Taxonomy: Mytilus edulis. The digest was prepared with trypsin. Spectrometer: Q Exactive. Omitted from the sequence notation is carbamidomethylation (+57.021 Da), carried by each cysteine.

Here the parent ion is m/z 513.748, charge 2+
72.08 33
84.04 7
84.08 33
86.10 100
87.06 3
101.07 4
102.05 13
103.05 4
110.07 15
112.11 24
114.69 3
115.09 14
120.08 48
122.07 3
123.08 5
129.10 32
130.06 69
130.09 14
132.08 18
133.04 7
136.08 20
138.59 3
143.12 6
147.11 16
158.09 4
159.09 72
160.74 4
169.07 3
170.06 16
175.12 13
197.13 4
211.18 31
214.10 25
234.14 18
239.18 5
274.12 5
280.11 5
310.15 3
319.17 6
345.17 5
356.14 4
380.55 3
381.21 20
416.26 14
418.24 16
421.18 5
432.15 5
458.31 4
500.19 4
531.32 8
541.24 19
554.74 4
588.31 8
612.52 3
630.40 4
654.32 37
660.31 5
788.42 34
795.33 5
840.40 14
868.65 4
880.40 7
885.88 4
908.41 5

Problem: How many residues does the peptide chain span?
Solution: Peptide length = 7 residues.

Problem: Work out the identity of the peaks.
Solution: 84.08 = K-NH3 immonium | 86.10 = L/I immonium | 120.08 = F immonium | 129.10 = y1-H2O | 130.09 = y1-NH3 | 133.04 = C(cam) immonium | 147.11 = y1 | 159.09 = W immonium | 234.14 = y2 | 345.17 = a2 | 381.21 = y3 | 541.24 = y4 | 654.32 = y5 | 840.40 = y6

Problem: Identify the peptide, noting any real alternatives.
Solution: WWLCFSK
Posterior probability: 0.99